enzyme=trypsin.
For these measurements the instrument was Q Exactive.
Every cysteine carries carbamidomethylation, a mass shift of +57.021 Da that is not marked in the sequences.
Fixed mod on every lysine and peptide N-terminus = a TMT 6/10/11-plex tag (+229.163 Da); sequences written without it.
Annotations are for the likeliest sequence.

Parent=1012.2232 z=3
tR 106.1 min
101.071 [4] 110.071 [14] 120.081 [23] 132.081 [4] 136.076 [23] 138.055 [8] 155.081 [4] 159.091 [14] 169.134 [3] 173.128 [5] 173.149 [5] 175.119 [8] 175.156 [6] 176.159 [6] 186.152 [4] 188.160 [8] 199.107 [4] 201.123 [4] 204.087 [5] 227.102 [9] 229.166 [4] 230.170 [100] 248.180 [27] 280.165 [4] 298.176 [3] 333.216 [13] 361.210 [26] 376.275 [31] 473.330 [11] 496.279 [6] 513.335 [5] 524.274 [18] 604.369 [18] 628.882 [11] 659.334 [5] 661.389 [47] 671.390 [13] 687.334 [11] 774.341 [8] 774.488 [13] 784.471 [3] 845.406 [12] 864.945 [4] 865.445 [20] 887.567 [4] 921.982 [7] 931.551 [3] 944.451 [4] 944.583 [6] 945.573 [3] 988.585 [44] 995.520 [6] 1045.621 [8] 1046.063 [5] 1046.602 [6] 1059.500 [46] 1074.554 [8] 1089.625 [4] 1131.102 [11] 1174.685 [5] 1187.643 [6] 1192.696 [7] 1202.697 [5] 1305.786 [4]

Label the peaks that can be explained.
120.081 immonium F; 136.076 immonium Y; 155.081 int(GP); 199.107 int(PT); 230.170 tag ion; 333.216 a1; 361.210 b1; 376.275 y1; 496.279 a2; 524.274 b2; 604.369 y3; 659.334 a3; 661.389 y4; 671.390 int(DPTK); 687.334 b3; 784.471 int(PTKDI); 845.406 b5; 865.445 b11++; 887.567 y6; 921.982 b12++; 931.551 y13-NH3++; 944.583 y7; 988.585 y14++; 995.520 b13++; 1045.621 y8; 1046.063 b14++; 1059.500 b7; 1074.554 b15++; 1131.102 b16++; 1174.685 y18++; 1187.643 b17++; 1192.696 y9; 1305.786 y10

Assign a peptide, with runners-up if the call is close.
- MYYSAVDPTKDIFTGLIGPMK [very high, 99%]

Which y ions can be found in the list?
y1, y3, y4, y6, y7, y8, y9, y10, y14 and y18.

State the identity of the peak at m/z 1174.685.
m/z 1174.685 represents y18++, namely the last 18 residues (SAVDPTKDIFTGLIGPMK), charge 2+.